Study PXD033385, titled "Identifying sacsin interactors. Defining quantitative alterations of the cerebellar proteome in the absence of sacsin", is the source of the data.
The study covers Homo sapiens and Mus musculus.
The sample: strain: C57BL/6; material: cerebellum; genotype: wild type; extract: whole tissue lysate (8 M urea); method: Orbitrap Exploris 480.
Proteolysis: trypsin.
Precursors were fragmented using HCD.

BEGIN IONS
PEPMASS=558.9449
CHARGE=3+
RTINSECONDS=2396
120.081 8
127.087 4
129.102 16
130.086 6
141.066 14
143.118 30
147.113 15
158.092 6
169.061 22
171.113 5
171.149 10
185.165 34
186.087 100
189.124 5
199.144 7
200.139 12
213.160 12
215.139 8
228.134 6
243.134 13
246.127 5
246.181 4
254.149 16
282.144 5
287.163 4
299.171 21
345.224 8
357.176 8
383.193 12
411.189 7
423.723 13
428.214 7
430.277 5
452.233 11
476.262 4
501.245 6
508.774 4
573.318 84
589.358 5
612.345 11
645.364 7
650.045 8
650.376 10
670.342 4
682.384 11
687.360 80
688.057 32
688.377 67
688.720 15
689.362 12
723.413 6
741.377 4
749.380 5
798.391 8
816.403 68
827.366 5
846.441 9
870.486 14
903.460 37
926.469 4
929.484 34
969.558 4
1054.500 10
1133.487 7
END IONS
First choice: VVVLMGSTSDLGHCEK (45%)
Observed mass: 1673.813 Da
Peak annotations:
  147.113 y1 +K
  1133.487 y11
  199.144 b2 +VV
  129.102 y1-H2O
  130.086 y1-NH3
  171.149 a2